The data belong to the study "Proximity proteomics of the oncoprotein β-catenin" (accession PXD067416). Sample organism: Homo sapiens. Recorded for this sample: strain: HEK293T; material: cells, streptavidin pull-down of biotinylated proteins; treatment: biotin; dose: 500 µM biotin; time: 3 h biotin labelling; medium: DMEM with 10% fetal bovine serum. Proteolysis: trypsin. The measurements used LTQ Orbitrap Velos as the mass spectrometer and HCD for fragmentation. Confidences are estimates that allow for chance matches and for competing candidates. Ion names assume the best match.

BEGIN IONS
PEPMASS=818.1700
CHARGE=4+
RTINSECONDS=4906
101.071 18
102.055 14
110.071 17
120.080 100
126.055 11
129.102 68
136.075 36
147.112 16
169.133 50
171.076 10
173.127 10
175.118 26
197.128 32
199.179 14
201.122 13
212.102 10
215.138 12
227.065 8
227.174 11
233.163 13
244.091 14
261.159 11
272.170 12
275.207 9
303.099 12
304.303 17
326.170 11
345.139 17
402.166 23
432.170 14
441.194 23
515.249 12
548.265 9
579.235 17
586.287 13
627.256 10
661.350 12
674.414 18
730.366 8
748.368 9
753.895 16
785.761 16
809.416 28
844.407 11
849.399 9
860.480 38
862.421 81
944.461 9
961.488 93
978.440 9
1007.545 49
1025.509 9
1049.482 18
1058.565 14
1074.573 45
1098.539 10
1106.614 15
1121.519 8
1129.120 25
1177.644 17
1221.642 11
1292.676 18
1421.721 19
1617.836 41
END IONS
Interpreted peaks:
- 147.112: y1 +K
- 275.207: y2 +K
- 674.414: y6
- 860.480: y8 +GE
- 1007.545: y9 +F
- 1106.614: y10 +V
- 1177.644: y11 +A
- 1292.676: y12 +D
- 1421.721: y13 +E
- 1617.836: y15 +PV
- 809.416: y15^2
- 1098.539: y20^2
- 548.265: b6
- 661.350: b7 +I
- 862.421: b9 +SN
- 961.488: b10 +V
- 1074.573: b11 +L
- 1221.642: b12 +F
- 129.102: y1-H2O
- 730.366: b8-H2O
- 844.407: b9-H2O
- 944.461: b10-NH3
- 169.133: PV-CO internal
- 173.127: SI-CO internal
- 197.128: PV internal
- 201.122: SI internal
- 233.163: LF-CO internal
- 244.091: QD internal
- 261.159: LF internal
- 326.170: PVE internal
- 345.139: TQD internal
- 432.170: STQD internal
- 441.194: DPVE internal
- 101.071: immonium Q
- 102.055: immonium E
- 120.080: immonium F
Possible sequences:
#1 KSSTGSISNVLFSTQDPVEDAVFGEATNLKK, probability 99%
Bonds covered: 16 of 30
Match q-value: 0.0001
From protein: DENN domain-containing protein 4C (DENND4C, Q5VZ89)
Organism: Homo sapiens
Neutral mass: 3268.651 Da
Order not fixed by the main ion series: K1-S6, S8-N9, S13-D16, P17-V18, G24-E25, A26-L29